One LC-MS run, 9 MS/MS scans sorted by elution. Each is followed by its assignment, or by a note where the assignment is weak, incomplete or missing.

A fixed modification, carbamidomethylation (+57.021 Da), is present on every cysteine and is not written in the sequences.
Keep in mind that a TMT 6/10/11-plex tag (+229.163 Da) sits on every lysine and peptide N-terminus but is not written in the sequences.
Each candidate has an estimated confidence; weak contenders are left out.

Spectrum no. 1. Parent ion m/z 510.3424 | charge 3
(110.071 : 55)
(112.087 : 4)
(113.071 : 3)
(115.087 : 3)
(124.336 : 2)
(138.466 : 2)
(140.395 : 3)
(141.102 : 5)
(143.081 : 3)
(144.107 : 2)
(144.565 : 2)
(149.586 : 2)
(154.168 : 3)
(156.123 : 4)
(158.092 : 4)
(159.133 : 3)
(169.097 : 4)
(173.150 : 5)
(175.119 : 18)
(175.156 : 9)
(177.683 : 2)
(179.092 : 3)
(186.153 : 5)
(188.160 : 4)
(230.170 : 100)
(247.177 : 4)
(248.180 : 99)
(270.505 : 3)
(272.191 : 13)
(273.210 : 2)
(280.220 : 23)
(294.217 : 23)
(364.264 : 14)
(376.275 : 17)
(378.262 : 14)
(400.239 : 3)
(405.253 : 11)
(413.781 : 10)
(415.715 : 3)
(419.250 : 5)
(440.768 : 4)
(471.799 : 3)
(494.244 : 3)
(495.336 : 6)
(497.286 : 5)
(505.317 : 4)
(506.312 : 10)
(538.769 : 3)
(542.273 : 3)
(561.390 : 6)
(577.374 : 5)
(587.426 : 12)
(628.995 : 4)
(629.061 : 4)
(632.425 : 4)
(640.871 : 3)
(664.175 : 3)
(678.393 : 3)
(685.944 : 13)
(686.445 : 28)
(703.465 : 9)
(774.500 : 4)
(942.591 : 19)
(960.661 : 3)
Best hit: unknown
Observed mass: 1528.005 Da

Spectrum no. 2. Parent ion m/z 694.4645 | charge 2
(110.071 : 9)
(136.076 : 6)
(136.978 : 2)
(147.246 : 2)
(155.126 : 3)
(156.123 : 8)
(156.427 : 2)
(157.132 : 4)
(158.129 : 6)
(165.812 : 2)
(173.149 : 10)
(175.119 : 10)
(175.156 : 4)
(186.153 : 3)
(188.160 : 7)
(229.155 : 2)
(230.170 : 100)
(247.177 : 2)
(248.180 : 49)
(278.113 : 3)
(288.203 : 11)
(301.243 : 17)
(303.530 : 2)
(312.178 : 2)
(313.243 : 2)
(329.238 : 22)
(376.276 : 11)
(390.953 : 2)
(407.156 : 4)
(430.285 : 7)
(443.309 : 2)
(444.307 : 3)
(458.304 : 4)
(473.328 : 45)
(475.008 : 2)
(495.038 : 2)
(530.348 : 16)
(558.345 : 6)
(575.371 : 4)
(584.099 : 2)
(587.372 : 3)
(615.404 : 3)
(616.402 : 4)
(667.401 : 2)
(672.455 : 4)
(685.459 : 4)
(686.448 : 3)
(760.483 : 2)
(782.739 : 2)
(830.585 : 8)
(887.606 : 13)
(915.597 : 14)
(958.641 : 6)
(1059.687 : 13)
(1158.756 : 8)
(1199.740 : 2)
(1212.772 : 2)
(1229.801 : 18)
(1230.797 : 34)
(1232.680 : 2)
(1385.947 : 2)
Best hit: TLGGKPK [moderate, 75%] or something unlisted [very low, 25%]
Observed mass: 1386.914 Da
Annotation:
m/z 376.276: y1+
m/z 473.328: y2+
m/z 830.585: y3+
m/z 887.606: y4+
m/z 558.345: b4+
m/z 915.597: b5+
m/z 458.304: b5++
m/z 530.348: a4+
m/z 685.459: parent-H2O++
m/z 230.170: cleaved tag

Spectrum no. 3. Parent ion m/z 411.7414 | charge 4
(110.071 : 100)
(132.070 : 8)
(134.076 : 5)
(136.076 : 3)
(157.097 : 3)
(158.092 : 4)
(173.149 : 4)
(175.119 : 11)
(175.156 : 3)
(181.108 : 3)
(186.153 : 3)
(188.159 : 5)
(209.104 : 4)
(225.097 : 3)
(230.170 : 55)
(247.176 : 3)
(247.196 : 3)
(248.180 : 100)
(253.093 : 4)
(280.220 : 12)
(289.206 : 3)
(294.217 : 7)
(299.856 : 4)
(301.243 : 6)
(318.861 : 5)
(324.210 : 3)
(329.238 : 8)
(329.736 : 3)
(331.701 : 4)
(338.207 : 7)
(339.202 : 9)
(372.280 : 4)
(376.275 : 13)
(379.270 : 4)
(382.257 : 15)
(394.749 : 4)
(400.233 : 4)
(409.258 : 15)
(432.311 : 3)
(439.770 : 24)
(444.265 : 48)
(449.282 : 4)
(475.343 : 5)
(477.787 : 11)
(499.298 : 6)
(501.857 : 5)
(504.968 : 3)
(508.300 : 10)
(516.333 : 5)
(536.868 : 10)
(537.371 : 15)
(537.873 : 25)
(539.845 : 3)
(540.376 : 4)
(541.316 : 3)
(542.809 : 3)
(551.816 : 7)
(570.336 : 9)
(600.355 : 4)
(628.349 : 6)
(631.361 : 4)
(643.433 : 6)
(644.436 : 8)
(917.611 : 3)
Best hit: not identified
Observed mass: 1642.936 Da

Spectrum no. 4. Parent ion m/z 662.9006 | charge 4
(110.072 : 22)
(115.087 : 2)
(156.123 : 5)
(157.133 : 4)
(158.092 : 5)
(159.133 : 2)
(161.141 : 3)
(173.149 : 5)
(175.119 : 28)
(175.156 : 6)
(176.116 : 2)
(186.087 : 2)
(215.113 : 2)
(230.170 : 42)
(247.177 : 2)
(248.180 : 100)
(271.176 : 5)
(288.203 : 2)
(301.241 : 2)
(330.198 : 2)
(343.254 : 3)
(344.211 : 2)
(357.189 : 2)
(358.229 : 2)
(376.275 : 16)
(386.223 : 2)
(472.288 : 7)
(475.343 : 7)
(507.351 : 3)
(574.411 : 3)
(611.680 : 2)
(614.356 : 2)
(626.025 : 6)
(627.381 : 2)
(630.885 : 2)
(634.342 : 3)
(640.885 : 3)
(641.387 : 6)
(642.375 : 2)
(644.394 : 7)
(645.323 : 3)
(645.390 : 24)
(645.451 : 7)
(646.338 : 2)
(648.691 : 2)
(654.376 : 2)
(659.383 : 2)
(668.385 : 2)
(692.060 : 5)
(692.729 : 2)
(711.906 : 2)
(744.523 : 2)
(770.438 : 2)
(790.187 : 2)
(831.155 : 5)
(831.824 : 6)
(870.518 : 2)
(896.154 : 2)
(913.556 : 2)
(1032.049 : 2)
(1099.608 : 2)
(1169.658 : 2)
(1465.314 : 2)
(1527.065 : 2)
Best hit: no peptide assigned
Observed mass: 2647.573 Da

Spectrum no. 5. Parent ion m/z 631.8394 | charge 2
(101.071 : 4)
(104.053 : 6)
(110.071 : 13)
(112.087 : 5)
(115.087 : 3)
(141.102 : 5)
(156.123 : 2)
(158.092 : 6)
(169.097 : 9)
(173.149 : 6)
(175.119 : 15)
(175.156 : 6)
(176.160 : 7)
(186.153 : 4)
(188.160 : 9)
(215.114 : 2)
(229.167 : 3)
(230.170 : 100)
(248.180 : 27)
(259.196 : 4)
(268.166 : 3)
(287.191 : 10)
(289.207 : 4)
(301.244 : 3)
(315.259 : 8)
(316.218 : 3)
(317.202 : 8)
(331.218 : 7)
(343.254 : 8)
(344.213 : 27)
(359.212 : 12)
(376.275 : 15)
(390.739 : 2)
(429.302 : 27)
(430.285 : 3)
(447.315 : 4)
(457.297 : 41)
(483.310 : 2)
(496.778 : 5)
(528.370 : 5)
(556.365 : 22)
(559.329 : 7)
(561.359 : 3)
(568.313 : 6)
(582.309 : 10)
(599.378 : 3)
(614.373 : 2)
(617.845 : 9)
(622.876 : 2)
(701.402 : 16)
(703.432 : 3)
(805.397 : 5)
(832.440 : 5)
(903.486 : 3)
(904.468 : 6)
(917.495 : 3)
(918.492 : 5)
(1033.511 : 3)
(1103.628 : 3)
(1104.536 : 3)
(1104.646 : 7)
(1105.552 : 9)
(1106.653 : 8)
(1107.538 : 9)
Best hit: EVTAAMAQGR [high, 95%]
Elemental formula: C49[13C]4H92N15[15N]O17S | Theoretical neutral mass: 1261.6652 Da | Mass error: -0.7 ppm | Backbone bonds with an ion: 7 of 9 | Protein: ATP-dependent 6-phosphofructokinase (PFKM, A0A669CBE2) | Observed mass: 1261.664 Da
Annotation:
m/z 175.119: y1+
m/z 805.397: y8+
m/z 904.468: y9+
m/z 359.212: b1+
m/z 559.329: b3+
m/z 701.402: b5+
m/z 832.440: b6+
m/z 903.486: b7+
m/z 158.092: y1-NH3+
m/z 215.114: y2-NH3+
m/z 331.218: a1+
m/z 430.285: a2+
m/z 101.071: Imm-Q
m/z 104.053: Imm-M
m/z 112.087: Imm-R-NH3
m/z 230.170: cleaved tag

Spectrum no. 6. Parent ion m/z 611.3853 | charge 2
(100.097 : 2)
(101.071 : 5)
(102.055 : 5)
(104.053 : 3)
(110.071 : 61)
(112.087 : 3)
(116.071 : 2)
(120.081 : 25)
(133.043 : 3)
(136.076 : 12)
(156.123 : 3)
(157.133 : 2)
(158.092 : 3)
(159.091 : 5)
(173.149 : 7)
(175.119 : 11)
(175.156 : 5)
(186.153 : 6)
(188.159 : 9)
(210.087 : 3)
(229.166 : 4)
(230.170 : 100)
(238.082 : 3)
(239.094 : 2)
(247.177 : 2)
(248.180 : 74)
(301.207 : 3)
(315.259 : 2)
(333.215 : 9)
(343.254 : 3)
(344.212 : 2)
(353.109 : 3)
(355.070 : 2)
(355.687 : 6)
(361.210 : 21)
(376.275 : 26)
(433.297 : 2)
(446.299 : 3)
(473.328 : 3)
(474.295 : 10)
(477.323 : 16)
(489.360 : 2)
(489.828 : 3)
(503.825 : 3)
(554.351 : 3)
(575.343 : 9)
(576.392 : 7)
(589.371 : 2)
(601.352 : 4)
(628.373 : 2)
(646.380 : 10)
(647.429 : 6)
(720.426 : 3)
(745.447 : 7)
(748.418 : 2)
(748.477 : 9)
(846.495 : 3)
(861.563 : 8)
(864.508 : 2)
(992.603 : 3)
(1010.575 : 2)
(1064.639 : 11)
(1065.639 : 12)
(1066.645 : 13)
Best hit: MLTASLK [high, 90%]
Elemental formula: C49[13C]8H102N10[15N]2O14S | Theoretical neutral mass: 1220.7568 Da | Mass error: -0.6 ppm | Backbone bonds with an ion: 6 of 6 | Protein: Rh family, C glycoprotein, like 1 (RHCG, A0A669F7B2) | Observed mass: 1220.756 Da
Annotation:
m/z 376.275: y1+
m/z 489.360: y2+
m/z 576.392: y3+
m/z 647.429: y4+
m/z 748.477: y5+
m/z 861.563: y6+
m/z 361.210: b1+
m/z 474.295: b2+
m/z 575.343: b3+
m/z 646.380: b4+
m/z 846.495: b6+
m/z 628.373: b4-H2O+
m/z 333.215: a1+
m/z 446.299: a2+
m/z 104.053: Imm-M
m/z 230.170: cleaved tag

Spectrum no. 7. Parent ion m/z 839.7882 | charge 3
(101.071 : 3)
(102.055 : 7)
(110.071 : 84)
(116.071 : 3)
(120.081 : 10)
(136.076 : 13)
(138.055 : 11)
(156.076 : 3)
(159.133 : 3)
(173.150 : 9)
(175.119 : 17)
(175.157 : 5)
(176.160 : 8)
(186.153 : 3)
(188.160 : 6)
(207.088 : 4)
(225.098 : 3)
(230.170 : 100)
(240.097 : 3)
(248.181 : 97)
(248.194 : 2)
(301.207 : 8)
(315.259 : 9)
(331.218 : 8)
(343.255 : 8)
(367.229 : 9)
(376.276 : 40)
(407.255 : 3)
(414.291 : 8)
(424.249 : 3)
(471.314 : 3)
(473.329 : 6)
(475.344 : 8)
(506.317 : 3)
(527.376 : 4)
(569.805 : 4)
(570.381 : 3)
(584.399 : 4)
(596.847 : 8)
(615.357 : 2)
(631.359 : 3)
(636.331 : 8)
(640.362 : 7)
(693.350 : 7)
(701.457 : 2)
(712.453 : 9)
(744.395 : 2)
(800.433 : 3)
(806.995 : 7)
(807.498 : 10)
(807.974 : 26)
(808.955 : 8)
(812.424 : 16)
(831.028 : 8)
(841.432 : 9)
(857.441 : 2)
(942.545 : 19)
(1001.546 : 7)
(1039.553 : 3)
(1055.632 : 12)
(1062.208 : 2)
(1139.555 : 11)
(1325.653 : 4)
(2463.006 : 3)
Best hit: AILGQTELHSVSNSSECVK [very high, 99%]
Elemental formula: C101[13C]8H183N27[15N]2O36S | Theoretical neutral mass: 2516.3310 Da | Mass error: +4.7 ppm | Backbone bonds with an ion: 12 of 18 | Observed mass: 2516.343 Da
Annotation:
m/z 376.276: y1+
m/z 475.344: y2+
m/z 1139.555: y8+
m/z 1325.653: y10+
m/z 301.207: b1+
m/z 414.291: b2+
m/z 527.376: b3+
m/z 584.399: b4+
m/z 712.453: b5+
m/z 942.545: b7+
m/z 1055.632: b8+
m/z 596.847: b9++
m/z 640.362: b10++
m/z 631.359: b10-H2O++
m/z 101.071: Imm-Q
m/z 102.055: Imm-E
m/z 110.071: Imm-H
m/z 230.170: cleaved tag

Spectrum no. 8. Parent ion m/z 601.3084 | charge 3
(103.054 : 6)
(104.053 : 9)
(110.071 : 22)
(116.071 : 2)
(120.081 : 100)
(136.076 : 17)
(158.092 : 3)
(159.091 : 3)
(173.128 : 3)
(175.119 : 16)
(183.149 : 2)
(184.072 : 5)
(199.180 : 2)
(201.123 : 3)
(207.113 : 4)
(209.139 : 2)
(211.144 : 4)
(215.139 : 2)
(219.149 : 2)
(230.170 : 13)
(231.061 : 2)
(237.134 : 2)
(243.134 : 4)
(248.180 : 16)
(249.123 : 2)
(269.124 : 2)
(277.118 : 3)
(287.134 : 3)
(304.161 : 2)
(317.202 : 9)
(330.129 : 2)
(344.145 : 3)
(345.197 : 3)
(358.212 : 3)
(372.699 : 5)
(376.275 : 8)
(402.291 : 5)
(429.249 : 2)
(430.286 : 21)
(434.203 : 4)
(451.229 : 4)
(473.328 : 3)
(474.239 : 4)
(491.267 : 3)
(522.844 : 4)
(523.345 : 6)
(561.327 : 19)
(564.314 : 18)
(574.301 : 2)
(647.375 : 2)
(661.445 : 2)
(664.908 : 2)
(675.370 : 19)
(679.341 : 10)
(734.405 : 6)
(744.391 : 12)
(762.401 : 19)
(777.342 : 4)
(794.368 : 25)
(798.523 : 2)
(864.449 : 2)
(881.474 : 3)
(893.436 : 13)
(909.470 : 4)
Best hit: no reliable match
Observed mass: 1800.903 Da

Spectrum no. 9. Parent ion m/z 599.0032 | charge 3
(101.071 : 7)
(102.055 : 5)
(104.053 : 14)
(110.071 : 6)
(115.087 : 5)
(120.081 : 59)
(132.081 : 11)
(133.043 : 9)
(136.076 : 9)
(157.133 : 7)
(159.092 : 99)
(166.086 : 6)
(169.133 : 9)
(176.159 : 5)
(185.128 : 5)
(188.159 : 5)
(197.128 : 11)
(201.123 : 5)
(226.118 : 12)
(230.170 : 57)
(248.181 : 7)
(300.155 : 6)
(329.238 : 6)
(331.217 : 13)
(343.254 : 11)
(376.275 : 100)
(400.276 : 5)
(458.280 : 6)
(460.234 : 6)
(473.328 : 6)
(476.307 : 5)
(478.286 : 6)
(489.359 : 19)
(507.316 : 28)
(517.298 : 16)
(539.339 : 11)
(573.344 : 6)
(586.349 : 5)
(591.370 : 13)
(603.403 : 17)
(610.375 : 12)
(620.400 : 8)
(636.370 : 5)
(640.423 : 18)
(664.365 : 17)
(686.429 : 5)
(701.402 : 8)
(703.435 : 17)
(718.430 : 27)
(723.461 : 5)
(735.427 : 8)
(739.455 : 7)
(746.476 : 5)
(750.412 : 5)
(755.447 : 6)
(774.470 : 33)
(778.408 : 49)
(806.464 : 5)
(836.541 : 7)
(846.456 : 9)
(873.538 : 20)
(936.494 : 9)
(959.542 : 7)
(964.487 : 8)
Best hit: TWFNWLDNIK [very high, 99%]
Elemental formula: C81[13C]8H129N17[15N]2O20 | Theoretical neutral mass: 1793.9870 Da | Mass error: +0.4 ppm | Backbone bonds with an ion: 9 of 9 | Protein: Valine--tRNA ligase (VARS1, I3K5N1) | Observed mass: 1793.988 Da
Annotation:
m/z 376.275: y1+
m/z 489.359: y2+
m/z 603.403: y3+
m/z 718.430: y4+
m/z 331.217: b1+
m/z 517.298: b2+
m/z 664.365: b3+
m/z 778.408: b4+
m/z 964.487: b5+
m/z 701.402: y4-NH3+
m/z 636.370: a3+
m/z 750.412: a4+
m/z 936.494: a5+
m/z 120.081: Imm-F
m/z 159.092: Imm-W
m/z 230.170: cleaved tag

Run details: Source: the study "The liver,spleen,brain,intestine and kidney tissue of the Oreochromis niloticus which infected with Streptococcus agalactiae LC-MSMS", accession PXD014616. The sample analysed here came from Oreochromis niloticus niloticus. Experimental condition: fraction: 10. The proteins had been digested by trypsin. Instrument used: Q Exactive. Fragmentation used: HCD.